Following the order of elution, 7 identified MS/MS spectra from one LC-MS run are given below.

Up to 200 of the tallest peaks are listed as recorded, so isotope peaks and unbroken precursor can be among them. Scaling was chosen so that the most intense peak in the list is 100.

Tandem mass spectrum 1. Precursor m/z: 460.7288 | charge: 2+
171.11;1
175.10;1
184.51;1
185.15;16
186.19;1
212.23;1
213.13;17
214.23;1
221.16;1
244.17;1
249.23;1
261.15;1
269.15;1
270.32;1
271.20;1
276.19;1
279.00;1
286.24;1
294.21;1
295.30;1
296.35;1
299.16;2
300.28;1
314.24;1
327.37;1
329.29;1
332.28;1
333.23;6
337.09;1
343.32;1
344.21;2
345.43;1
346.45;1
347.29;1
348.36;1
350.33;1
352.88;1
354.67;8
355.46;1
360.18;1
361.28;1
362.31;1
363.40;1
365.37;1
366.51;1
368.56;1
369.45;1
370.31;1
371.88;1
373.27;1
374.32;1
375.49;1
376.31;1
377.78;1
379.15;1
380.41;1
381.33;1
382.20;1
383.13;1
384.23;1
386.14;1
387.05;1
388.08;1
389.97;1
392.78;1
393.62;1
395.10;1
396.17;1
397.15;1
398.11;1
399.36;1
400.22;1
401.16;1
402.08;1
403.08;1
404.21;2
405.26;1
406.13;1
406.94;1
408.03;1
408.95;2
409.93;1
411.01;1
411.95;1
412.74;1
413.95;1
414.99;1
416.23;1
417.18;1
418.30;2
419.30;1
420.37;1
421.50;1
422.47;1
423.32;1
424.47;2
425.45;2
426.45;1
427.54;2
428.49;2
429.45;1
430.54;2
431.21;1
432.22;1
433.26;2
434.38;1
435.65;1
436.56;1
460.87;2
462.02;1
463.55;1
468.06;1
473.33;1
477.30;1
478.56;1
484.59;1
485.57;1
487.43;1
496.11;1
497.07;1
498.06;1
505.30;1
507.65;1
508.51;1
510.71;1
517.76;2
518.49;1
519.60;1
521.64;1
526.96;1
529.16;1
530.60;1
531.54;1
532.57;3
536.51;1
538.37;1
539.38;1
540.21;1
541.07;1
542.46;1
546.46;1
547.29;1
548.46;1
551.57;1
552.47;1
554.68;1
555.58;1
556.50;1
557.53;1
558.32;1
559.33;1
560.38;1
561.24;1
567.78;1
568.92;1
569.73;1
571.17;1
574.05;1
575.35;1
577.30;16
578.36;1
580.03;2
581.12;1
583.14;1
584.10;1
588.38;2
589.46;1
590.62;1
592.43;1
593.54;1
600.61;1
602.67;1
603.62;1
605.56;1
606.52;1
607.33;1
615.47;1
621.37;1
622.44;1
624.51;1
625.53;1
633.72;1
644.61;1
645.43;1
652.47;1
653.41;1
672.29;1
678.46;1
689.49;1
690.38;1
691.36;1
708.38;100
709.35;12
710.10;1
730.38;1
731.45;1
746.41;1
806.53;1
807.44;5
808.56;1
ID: IVMEDGTR (99%)
Precursor error: -0.3 ppm
Intensity explained: 62%
Order taken from the database: E4-D5, G6-R8
Peak identities:
333.23,y3 +GTR
577.30,y5 +ED
708.38,y6 +M
354.67,y6^2
807.44,y7 +V
404.21,y7^2
213.13,b2 +IV
344.21,b3 +M
185.15,a2
578.36,y5+i
709.35,y6+i
808.56,y7+i

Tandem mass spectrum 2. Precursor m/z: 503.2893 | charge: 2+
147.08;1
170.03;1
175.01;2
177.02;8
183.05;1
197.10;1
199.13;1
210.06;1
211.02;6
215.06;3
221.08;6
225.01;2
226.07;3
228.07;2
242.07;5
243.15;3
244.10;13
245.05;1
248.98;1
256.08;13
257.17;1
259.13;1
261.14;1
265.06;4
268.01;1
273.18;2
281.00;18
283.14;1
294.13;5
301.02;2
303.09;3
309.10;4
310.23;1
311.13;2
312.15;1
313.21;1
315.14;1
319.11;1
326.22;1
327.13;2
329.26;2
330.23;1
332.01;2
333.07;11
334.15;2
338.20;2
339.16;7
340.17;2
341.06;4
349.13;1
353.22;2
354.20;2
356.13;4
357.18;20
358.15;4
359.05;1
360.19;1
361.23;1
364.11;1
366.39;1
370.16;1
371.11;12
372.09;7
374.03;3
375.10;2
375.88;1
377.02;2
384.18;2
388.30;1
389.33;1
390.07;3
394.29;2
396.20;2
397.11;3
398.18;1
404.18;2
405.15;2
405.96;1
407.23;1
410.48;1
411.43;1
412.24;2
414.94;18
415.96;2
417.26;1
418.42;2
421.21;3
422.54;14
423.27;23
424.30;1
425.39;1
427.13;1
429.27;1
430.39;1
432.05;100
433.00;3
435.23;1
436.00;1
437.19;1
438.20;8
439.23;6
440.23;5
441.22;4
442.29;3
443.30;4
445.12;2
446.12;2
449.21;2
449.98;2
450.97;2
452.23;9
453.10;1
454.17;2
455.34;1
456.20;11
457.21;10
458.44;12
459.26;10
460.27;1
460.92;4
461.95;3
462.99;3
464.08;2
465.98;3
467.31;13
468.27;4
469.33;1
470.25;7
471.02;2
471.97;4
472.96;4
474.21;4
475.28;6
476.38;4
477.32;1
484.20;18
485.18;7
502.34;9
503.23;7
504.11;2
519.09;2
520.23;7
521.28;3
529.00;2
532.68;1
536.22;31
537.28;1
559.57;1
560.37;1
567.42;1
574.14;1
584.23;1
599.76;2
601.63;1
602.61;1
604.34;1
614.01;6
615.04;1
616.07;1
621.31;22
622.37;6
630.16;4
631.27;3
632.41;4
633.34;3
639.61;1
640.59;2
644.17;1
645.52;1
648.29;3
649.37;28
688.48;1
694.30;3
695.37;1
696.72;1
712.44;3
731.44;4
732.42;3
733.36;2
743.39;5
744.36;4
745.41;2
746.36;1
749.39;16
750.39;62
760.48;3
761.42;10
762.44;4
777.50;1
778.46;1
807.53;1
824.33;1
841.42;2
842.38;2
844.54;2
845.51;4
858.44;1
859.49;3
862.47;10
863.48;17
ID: AAITLNQFK (99%)
Precursor error: -1.4 ppm
Intensity explained: 36%
Order taken from the database: N6-Q7
Peak identities:
294.13,y2 +FK
536.22,y4 +NQ
649.37,y5 +L
750.39,y6 +T
863.48,y7 +I
432.05,y7^2
256.08,b3 +AAI
357.18,b4 +T
470.25,b5 +L
712.44,b7 +NQ
859.49,b8 +F
845.51,y7-H2O
423.27,y7-H2O^2
339.16,b4-H2O
452.23,b5-H2O
358.15,b4+i
453.10,b5-H2O+i
537.28,y4+i

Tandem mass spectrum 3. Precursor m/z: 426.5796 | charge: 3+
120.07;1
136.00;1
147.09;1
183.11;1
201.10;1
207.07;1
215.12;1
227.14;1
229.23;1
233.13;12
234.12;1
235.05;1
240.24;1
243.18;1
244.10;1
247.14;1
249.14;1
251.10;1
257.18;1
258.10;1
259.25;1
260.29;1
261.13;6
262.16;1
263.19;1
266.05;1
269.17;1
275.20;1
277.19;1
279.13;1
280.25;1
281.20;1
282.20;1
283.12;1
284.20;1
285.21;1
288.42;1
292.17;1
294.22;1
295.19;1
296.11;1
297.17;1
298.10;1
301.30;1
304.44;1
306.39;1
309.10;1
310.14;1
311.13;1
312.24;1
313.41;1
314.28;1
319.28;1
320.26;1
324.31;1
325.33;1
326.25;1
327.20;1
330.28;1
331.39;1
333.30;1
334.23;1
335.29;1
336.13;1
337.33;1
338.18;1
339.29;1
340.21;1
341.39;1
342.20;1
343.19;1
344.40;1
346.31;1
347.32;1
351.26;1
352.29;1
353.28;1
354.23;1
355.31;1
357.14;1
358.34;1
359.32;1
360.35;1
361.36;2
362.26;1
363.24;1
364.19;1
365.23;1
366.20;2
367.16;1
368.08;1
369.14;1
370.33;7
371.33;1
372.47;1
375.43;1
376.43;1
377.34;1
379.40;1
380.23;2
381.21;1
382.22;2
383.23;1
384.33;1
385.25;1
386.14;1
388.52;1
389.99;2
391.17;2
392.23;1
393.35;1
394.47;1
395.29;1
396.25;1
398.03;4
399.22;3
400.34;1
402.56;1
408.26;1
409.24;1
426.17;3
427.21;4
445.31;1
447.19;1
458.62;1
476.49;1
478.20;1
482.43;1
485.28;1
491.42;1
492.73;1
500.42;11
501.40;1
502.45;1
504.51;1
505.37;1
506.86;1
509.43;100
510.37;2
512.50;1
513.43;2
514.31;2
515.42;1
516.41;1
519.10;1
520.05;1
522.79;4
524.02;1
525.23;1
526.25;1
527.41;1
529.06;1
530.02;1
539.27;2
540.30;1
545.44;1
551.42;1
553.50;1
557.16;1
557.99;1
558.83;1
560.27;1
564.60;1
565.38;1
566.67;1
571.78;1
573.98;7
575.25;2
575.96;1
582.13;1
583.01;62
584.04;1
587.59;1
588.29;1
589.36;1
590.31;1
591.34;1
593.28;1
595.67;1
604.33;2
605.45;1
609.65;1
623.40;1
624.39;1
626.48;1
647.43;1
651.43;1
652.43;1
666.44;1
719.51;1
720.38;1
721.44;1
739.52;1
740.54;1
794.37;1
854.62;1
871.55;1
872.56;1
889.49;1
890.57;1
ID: IFYDLLTHKK (90%)
Precursor error: -0.8 ppm
Intensity explained: 61%
Order taken from the database: Y3-D4, T7-K10
Peak identities:
513.43,y4
370.33,y6^2 +LL
509.43,y8^2 +YD
583.01,y9^2 +F
261.13,b2 +IF
500.42,y8-H2O^2
573.98,y9-H2O^2
233.13,a2

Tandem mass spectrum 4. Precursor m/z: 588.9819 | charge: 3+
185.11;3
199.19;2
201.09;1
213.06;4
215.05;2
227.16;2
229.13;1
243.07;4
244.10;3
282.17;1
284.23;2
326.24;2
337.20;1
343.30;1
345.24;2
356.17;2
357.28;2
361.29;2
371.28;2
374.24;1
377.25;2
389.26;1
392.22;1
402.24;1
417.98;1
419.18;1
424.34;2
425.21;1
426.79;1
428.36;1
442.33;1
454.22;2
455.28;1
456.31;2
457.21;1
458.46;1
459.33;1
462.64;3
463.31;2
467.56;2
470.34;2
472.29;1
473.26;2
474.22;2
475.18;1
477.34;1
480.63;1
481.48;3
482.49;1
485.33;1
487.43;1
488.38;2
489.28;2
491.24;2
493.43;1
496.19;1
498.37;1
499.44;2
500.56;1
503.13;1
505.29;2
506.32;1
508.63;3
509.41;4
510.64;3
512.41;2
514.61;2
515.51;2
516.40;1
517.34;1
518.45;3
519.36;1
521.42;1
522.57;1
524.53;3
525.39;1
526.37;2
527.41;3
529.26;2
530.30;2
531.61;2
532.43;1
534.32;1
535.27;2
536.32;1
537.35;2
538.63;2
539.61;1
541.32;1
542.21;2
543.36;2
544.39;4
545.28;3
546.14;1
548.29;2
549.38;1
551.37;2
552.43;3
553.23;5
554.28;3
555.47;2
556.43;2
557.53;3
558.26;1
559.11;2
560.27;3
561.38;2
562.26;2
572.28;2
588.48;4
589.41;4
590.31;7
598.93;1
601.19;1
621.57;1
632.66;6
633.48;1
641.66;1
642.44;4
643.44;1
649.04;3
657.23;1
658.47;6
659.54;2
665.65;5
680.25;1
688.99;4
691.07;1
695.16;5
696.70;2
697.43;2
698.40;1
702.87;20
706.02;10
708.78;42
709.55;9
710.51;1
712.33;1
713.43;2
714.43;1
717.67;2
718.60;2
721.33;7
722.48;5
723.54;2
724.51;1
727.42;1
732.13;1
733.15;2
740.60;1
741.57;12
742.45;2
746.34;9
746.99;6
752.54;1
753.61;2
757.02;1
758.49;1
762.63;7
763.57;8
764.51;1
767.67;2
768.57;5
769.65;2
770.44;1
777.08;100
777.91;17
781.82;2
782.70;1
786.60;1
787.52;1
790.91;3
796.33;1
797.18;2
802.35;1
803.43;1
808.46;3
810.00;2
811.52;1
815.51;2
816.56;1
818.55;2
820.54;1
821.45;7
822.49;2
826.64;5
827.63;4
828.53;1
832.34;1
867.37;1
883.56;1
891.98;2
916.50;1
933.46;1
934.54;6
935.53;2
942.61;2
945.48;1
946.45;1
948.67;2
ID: LVAANTDEMVPHNLLK (99%)
Precursor error: -0.1 ppm
Intensity explained: 20%
Order taken from the database: L1-V2, N5-K16
Peak identities:
706.02,y12^2
741.57,y13^2 +A
777.08,y14^2 +A
213.06,b2 +LV

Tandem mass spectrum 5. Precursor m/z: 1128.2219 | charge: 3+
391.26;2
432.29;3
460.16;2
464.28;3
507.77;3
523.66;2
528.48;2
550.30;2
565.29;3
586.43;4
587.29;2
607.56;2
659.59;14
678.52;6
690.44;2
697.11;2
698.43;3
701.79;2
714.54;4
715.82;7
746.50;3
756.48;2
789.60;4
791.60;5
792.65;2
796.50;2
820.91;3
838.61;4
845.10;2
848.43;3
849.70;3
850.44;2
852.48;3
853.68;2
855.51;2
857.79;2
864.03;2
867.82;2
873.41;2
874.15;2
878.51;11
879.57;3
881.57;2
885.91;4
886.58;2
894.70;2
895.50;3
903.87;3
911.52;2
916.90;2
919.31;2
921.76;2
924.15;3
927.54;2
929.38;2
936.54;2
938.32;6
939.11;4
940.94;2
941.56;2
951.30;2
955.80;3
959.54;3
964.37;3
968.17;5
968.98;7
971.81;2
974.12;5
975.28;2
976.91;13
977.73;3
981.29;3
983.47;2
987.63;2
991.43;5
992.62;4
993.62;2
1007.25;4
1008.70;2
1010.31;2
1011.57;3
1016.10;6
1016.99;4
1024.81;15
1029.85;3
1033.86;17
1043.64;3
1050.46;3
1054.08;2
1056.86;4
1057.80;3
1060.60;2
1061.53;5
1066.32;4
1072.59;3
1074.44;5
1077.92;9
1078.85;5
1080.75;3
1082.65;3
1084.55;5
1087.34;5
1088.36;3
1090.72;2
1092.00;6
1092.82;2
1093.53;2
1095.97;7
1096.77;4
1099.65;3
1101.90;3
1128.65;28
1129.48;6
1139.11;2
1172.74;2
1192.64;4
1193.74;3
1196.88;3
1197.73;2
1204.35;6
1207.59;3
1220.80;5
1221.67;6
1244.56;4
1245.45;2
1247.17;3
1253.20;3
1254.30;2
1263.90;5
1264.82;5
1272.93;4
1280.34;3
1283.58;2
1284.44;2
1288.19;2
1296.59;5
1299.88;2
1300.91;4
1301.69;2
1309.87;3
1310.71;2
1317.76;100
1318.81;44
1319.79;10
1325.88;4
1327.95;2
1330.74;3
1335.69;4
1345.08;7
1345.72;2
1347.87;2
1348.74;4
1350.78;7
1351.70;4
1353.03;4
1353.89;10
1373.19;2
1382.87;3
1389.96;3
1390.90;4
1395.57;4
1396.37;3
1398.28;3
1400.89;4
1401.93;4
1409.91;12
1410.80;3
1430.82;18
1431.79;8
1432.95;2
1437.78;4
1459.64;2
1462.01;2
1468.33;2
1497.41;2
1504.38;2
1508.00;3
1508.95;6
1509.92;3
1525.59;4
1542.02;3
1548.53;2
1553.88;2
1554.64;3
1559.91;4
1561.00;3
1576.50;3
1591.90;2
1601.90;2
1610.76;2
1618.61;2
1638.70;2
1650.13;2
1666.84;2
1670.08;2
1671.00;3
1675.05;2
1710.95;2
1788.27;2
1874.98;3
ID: IYNTLKDQTDASSASNNELPNDLSIITETSK (99%)
Precursor error: +0.4 ppm
Intensity explained: 37%
Order taken from the database: I1-N3, T4-T9, A11-S12, S15-N17, N21-L23, I26-K31
Peak identities:
678.52,y6
791.60,y7 +I
878.51,y8 +S
1220.80,y11 +NDL
1317.76,y12 +P
659.59,y12^2
1430.82,y13 +L
1559.91,y14 +E
1874.98,y17 +SNN
391.26,b3 +IYN
1077.92,b9
1192.64,b10 +D
1350.78,b12 +AS
1437.78,b13 +S
1508.95,b14 +A
1033.86,b19^2
1024.81,b19-H2O^2
976.91,b18^2 or b8
1409.91,b26^2 or a13
792.65,y7+i
879.57,y8+i
1078.85,b9+i
1193.74,b10+i
1318.81,y12+i
1351.70,b12+i
1431.79,y13+i
1509.92,b14+i
1561.00,y14+i

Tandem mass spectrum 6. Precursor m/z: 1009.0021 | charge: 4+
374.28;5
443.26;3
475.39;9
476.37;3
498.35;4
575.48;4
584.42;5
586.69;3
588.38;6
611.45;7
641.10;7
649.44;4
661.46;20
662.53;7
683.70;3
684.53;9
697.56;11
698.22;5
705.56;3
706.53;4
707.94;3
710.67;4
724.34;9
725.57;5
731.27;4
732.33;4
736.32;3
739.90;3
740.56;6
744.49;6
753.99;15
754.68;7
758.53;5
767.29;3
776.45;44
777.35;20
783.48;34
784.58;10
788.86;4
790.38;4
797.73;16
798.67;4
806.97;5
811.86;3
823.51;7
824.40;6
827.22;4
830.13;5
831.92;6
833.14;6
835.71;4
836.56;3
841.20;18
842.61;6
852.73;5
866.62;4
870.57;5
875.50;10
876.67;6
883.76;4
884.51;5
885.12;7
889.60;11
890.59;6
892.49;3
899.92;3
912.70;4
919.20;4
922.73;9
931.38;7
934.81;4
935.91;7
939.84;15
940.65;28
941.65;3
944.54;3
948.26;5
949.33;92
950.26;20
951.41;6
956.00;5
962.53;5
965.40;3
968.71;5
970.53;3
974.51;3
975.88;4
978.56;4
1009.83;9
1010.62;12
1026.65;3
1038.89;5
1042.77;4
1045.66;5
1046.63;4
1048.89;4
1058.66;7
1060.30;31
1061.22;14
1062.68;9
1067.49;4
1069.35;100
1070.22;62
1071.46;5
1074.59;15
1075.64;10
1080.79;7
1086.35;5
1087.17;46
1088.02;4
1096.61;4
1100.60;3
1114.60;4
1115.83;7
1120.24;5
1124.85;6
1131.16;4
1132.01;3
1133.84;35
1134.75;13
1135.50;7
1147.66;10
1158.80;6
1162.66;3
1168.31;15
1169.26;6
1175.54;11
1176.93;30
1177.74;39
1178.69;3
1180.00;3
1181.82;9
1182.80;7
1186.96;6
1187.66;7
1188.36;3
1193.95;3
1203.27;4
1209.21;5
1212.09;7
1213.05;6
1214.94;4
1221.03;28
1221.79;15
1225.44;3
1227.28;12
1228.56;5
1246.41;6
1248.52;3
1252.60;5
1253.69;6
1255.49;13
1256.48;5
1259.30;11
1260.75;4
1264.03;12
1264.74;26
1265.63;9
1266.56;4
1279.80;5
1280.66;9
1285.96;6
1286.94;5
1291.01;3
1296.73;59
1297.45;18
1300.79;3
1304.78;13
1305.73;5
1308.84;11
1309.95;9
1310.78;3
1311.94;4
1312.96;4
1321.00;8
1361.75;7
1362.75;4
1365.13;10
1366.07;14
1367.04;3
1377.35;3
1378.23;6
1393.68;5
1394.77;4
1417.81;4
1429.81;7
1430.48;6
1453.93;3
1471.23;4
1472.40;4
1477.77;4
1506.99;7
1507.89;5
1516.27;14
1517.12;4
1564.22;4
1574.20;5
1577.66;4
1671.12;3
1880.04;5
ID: VKSEEPIPADTIILSSSEPEGLC[Carbamidomethyl]YIETANLDGETNLK (99%)
Precursor error: +0.5 ppm
Intensity explained: 37%
Order taken from the database: V1-I7, P8-I12, P19-C23, A28-N29, G32-E33, N35-K37
Peak identities:
374.28,y3 +NLK
475.39,y4 +T
661.46,y6 +GE
776.45,y7 +D
889.60,y8 +L
1074.59,y10 +AN
1175.54,y11 +T
1304.78,y12 +E
1417.81,y13 +I
1069.35,y19^2
1133.84,y20^2 +E
1176.93,y21^2 +S
1221.03,y22^2 +S
1264.03,y23^2 +S
1321.00,y24^2 +L
783.48,b7
1280.66,b12
697.56,b13^2 +I
753.99,b14^2 +L
797.73,b15^2 +S
841.20,b16^2 +S
949.33,b18^2 +SE
1227.28,b23^2
1308.84,b24^2 +Y
1365.13,b25^2 +I
1060.30,y19-H2O^2
1168.31,y21-H2O^2
662.53,y6+i
777.35,y7+i
784.58,b7+i
890.59,y8+i
1075.64,y10+i
1305.73,y12+i

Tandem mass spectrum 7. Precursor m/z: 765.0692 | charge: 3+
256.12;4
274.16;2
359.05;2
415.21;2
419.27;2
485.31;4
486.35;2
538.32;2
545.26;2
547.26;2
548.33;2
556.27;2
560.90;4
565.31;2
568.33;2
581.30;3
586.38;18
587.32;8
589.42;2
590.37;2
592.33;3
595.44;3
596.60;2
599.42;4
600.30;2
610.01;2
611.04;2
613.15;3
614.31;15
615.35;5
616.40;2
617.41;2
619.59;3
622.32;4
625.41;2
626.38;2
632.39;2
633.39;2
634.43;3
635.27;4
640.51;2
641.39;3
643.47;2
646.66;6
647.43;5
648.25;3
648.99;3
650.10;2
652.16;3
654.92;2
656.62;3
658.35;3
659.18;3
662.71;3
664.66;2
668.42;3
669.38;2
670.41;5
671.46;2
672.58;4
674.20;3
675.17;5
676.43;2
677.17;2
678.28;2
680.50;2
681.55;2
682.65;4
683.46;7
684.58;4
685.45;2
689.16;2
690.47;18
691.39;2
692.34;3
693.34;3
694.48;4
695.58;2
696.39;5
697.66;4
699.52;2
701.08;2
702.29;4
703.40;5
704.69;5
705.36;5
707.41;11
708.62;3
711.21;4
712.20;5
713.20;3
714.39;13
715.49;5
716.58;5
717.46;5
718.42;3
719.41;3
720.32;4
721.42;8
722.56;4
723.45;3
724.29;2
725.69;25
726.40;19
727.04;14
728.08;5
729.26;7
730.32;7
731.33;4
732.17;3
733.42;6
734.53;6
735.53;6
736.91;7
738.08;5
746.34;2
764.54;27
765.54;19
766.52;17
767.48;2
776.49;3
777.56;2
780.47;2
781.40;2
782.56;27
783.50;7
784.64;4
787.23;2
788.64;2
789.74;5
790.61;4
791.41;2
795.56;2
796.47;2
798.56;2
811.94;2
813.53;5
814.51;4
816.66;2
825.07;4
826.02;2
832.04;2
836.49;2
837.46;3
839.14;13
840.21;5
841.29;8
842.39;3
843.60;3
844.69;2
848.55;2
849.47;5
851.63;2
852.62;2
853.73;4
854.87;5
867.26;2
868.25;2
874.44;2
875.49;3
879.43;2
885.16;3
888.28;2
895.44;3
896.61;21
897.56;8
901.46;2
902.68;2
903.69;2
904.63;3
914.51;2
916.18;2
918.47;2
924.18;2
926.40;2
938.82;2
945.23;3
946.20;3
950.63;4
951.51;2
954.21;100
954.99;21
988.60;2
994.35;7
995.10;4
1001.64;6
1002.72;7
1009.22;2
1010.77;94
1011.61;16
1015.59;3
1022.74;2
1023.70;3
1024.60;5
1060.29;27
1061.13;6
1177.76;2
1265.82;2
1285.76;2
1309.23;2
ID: SSVIDDIIASNDILYNDKLGK (99%)
Precursor error: +0.4 ppm
Intensity explained: 32%
Order taken from the database: S10-L14, Y15-K21
Peak identities:
837.46,y7
690.47,y12^2
725.69,y13^2 +A
782.56,y14^2 +I
839.14,y15^2 +I
896.61,y16^2 +D
954.21,y17^2 +D
1010.77,y18^2 +I
1060.29,y19^2 +V
707.41,y19^3
730.32,b7
914.51,b9 +IA
731.33,b7+i

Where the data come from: The sample analysed here came from Saccharomyces cerevisiae. Recorded for this sample: material: cells; treatment: DSSO crosslinking 2.5 mM; extract: GFP-Trap pull-down. Digestion protease: trypsin. Fragmentation by CID; spectra measured on LTQ Orbitrap Velos. MS2 resolution: low (0.5 m/z tolerance).